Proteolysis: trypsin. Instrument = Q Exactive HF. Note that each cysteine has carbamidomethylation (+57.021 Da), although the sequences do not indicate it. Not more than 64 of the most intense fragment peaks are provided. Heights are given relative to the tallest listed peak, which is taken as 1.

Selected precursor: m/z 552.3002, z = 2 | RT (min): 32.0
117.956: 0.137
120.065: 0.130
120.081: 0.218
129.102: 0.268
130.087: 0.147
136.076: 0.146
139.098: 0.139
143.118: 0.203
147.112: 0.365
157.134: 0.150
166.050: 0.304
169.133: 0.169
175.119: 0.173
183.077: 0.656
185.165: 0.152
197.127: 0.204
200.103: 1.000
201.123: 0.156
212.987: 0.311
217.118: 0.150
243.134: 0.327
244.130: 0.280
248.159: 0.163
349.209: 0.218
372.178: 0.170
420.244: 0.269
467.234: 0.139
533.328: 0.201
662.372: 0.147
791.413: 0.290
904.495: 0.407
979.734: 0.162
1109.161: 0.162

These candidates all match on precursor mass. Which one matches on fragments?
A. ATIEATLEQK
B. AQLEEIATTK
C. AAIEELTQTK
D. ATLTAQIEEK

B - AQLEEIATTK. Matching b and y ions: 1 for A, 9 for B, 2 for C and 1 for D.

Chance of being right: 0.99
Identified fragments: b2 200.103, b2-NH3 183.077, y8 904.495, y1 147.112, int LE 243.134, y7 791.413, y4 420.244, y1-H2O 129.102, y3 349.209, y5 533.328, int LEE 372.178, y2 248.159, y6 662.372, y1-NH3 130.087